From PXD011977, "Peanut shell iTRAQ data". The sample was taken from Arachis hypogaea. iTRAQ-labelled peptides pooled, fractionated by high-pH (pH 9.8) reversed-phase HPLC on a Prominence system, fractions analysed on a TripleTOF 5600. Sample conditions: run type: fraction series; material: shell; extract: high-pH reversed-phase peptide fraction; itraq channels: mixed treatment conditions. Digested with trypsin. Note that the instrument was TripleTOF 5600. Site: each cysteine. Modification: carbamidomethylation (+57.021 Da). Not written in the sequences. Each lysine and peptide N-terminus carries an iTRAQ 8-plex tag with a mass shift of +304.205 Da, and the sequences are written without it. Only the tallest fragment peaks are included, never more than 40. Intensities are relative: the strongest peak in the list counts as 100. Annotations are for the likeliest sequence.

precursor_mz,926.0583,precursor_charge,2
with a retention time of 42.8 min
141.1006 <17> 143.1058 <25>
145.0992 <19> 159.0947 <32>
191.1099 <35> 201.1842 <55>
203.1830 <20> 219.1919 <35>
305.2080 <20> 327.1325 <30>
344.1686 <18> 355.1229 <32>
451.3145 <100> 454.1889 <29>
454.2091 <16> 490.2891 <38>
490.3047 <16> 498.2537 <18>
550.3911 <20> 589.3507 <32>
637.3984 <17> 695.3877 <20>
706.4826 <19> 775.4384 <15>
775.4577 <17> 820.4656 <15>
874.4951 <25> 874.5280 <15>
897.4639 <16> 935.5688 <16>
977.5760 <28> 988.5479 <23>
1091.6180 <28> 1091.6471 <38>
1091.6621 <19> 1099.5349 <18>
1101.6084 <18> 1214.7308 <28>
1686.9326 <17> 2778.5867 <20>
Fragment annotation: 451.3145 [y1 +K], 637.3984 [y2 +W], 490.2891 [b2 +GQ], 589.3507 [b3 +V], 775.4384 [b4 +W], 874.4951 [b5 +V], 988.5479 [b7 +GG], 1101.6084 [b8 +L], 1214.7308 [b9 +L], 159.0947 [immonium W]
Top hit: GQVWVGGLLWK - high, 99%
Mods: only the fixed ones
Theoretical neutral mass: 1850.1028 Da
Explained intensity: 32%
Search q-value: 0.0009
Measured neutral mass: 1850.102 Da
Stretches of unproven order: G1-Q2